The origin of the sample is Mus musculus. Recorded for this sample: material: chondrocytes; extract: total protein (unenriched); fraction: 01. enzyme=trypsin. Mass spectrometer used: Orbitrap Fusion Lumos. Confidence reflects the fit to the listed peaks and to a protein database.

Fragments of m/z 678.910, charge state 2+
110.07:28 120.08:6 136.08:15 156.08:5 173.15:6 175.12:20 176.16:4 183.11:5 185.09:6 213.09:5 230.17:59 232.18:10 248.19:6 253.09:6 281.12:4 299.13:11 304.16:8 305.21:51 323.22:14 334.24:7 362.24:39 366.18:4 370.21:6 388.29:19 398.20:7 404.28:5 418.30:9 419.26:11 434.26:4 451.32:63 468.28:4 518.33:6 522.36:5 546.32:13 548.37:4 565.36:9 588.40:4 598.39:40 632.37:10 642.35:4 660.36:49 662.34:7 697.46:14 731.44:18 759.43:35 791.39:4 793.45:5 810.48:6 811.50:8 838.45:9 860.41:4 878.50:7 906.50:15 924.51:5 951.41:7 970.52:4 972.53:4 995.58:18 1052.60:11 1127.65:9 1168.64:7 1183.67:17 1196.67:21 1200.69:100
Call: [TMTpro]-GPSNVFK[TMTpro] (0.99)
Cleavages seen: 5 of 6
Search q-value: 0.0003
Observed mass: 1355.805 Da
Stretches of unproven order: P2-S3
Matched peaks: 451.32: y(1); 598.39: y(2); 697.46: y(3); 811.50: y(4); 995.58: y(6); 362.24: b(1); 546.32: b(3); 660.36: b(4); 759.43: b(5); 906.50: b(6); 642.35: b(4)-H2O; 334.24: a(1); 518.33: a(3); 632.37: a(4); 731.44: a(5); 878.50: a(6); 281.12: int PSN-H2O; 299.13: int PSN; 398.20: int PSNV; 120.08: imm F; 305.21: cleaved tag